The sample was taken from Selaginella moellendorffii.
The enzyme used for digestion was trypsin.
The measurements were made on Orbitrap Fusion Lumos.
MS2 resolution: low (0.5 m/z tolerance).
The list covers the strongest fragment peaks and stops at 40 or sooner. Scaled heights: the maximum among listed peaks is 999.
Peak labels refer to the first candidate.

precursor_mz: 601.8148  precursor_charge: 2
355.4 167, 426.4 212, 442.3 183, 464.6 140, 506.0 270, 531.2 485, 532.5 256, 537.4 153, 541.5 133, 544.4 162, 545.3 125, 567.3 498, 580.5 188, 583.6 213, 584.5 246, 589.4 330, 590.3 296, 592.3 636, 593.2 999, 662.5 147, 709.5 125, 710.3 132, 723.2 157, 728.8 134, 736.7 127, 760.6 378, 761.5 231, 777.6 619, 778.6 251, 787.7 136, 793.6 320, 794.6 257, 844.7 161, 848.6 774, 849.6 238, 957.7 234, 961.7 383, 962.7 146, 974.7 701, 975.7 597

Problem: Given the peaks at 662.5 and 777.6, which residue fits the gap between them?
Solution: Taking the difference yields 115.1, in agreement with aspartate (D), residue mass 115.0.

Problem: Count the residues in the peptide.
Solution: The peptide has 12 residues.

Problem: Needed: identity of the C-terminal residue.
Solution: R (arginine).

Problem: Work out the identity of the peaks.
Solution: 662.5 is y6 | 777.6 is y7 +D | 848.6 is y8 +A | 961.7 is y9 +L | 355.4 is b4 | 426.4 is b5 +A | 541.5 is b6 +D | 787.7 is b8 +MD | 957.7 is b10 +AV | 531.2 is y10^2 or y5 | 593.2 is prec-H2O^2 | 778.6 is y7 iso1 | 849.6 is y8 iso1 | 962.7 is y9 iso1

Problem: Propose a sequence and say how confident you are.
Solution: AAVLADMDAVAR
Reliability: 0.99

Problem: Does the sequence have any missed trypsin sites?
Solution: It has none.

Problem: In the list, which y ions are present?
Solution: y6, y7, y8 and y9.

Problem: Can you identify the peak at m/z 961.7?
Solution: m/z 961.7 corresponds to y9, i.e. the last 9 residues (LADMDAVAR), charge 1+.

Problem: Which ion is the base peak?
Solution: m/z: 593.2 | Ion: prec-H2O^2 | Description: the whole peptide after loss of water